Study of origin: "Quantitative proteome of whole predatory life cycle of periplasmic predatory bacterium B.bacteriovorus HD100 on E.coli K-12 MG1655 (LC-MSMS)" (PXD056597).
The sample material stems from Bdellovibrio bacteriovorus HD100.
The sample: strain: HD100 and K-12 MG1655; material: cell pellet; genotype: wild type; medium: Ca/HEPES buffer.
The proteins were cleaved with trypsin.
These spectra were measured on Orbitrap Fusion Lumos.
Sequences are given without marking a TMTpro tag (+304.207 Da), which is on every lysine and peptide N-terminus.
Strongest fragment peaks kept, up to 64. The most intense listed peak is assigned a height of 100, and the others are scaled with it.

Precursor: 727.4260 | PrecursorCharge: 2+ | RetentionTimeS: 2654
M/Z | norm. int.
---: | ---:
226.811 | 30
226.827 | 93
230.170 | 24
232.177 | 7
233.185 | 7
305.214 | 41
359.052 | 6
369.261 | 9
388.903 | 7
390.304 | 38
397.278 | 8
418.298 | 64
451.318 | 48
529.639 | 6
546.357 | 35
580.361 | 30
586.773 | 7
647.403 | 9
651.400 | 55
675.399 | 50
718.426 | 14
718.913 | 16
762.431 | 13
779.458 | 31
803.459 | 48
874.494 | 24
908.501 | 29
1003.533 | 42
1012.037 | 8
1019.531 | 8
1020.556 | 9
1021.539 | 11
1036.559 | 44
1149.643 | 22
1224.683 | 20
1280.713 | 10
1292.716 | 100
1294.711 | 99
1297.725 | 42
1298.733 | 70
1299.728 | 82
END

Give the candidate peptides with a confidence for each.
LQEQAEK, 0.99

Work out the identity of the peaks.
m/z 418.298: b(1)+
m/z 651.400: y(3)+
m/z 675.399: b(3)+
m/z 803.459: b(4)+
m/z 451.318: y(1)+
m/z 1036.559: y(6)+
m/z 1003.533: b(6)+
m/z 305.214: whole tag
m/z 390.304: a(1)+
m/z 546.357: b(2)+
m/z 779.458: y(4)+
m/z 580.361: y(2)+
m/z 908.501: y(5)+
m/z 874.494: b(5)+
m/z 718.913: prec-NH3++
m/z 718.426: prec-H2O++
m/z 762.431: y(4)-NH3+
m/z 647.403: a(3)+
m/z 1019.531: y(6)-NH3+

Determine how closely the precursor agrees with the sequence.
Against the calculated m/z of 727.4289, the error is -4.0 ppm.

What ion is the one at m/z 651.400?
The identity of the m/z 651.400 peak is y(3)+: the last 3 residues (AEK), charge 1+.

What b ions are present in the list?
b1, b2, b3, b4, b5 and b6.

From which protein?
Protein GrpE (grpE, Q6MGQ3), residues 27 to 33.